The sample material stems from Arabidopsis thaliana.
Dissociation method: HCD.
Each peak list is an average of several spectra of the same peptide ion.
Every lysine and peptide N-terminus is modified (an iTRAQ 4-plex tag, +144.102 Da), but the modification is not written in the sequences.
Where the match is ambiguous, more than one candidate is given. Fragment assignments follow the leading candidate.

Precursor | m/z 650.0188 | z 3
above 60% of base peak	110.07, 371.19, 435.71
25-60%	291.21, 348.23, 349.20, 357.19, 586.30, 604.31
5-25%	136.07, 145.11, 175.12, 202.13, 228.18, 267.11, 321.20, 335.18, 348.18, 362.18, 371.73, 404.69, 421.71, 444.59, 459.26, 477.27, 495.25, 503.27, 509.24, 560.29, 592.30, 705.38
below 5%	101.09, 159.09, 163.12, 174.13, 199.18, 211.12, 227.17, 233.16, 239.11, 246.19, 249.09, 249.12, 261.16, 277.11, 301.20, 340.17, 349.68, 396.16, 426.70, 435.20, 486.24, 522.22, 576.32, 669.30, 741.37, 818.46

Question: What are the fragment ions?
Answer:
- 110.07: H immonium
- 145.11: tag ion
- 174.13: a1
- 199.18: internal LL-CO
- 202.13: b1
- 211.12: internal TH-CO
- 227.17: internal LL
- 233.16: internal FL-CO
- 239.11: internal TH
- 249.09: internal HE-H2O
- 249.12: internal EF-CO
- 261.16: internal FL
- 267.11: internal HE
- 277.11: internal EF
- 291.21: y1
- 321.20: a2
- 348.23: y2
- 349.20: b2
- 362.18: b6-H2O²⁺
- 371.19: b6²⁺
- 426.70: b7-H2O²⁺
- 435.71: b7²⁺
- 459.26: y3-H2O
- 477.27: y3
- 503.27: b4
- 509.24: b8²⁺
- 522.22: internal PGTHE
- 576.32: a5
- 586.30: b5-H2O
- 592.30: y4
- 604.31: b5
- 669.30: internal PGTHEF
- 705.38: y5
- 741.37: b6
- 818.46: y6

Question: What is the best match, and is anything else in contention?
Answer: GFPGTHEFLLLDEGK
Conf.: almost certain

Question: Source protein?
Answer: Sedoheptulose-1,7-bisphosphatase, chloroplastic (At3g55800, P46283), residues 231 to 245.

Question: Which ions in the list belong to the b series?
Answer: b1, b2, b4, b5, b6, b7 and b8.